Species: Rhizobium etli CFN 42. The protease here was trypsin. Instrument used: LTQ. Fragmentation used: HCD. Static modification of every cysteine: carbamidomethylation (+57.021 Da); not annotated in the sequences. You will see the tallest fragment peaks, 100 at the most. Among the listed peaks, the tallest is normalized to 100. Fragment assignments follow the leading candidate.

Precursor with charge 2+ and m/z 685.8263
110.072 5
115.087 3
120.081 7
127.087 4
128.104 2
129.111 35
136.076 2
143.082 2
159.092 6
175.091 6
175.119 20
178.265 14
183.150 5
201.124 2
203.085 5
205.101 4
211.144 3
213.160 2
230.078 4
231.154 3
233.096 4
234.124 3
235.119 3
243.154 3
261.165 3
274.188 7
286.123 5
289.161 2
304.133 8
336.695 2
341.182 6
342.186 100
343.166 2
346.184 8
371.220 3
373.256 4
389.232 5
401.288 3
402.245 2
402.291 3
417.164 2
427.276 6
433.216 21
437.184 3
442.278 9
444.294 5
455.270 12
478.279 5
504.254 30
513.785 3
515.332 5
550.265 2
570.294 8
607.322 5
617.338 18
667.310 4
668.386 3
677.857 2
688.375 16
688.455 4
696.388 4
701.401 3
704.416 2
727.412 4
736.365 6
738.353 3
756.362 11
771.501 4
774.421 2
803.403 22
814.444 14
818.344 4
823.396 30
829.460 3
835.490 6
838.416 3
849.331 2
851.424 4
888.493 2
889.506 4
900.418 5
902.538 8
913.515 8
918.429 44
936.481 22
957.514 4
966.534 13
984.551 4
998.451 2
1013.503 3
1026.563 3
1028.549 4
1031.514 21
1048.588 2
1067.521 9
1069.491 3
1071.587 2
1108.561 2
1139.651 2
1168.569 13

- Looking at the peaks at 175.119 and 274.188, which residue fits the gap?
  The distance between the peaks is 99.069, which fits the residue mass of valine (V), 99.068.

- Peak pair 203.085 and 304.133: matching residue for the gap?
  The peaks are 101.048 apart, matching threonine (T) with residue mass 101.048.

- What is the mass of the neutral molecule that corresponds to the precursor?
  1369.638 Da. Working: subtract the proton mass 1.00728 from the m/z, then multiply by 2.

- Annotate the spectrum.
  m/z 175.119: y1
m/z 274.188: y2
m/z 478.279: y4
m/z 607.322: y5
m/z 736.365: y6
m/z 823.396: y7
m/z 936.481: y8
m/z 1067.521: y9
m/z 1168.569: y10
m/z 203.085: b2
m/z 304.133: b3
m/z 286.123: b3-H2O
m/z 417.164: b4-H2O
m/z 175.091: a2
m/z 120.081: F immonium

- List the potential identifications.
  AMTMLSEEGFVR
Confidence in the match: 99%

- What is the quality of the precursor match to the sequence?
  Calculation gives m/z 685.8258, hence an error of +0.8 ppm.

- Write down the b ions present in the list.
  b2 and b3.